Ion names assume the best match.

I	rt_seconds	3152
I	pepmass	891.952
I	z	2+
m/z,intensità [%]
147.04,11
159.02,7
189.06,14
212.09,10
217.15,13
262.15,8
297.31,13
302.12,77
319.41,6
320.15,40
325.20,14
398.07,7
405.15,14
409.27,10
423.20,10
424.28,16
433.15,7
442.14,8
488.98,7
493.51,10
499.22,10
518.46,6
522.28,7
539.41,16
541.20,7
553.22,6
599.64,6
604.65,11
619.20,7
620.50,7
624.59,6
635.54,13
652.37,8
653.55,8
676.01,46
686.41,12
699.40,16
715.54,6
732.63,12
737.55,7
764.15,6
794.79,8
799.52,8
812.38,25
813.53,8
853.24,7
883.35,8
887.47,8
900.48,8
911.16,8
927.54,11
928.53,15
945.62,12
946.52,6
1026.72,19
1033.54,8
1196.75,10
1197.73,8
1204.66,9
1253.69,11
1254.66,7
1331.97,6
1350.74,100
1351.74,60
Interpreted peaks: {"147.04": "y1", "423.20": "y3", "699.40": "y5", "812.38": "y6", "927.54": "y7", "1026.72": "y8", "1196.75": "y10", "1253.69": "y11", "1350.74": "y12", "676.01": "y12^2", "732.63": "y13^2", "189.06": "b2", "320.15": "b3", "433.15": "b4", "302.12": "b3-H2O", "405.15": "y3-H2O or a4", "813.53": "y6+i", "1197.73": "y10+i", "1254.66": "y11+i", "1351.74": "y12+i"}
Hits:
- TSMLPGGLVDIFEFEK | 99%
Molecular formula: C82H127N17O25S; Monoisotopic mass: 1781.8910 Da; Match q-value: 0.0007; Protein match: DNA-directed RNA polymerase subunit beta' (rpoC, B8I5N3); Position in protein: 1065-1080; Protein's organism: Ruminiclostridium cellulolyticum; Observed mass: 1781.889 Da; Stretches of unproven order: T1-S2, G7-L8, F12-E13, F14-E15

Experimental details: The protein sample was treated with trypsin for digestion. Instrument = LTQ Orbitrap Elite; fragmentation = HCD. Fragment masses are of low resolution, good to about 0.5 m/z.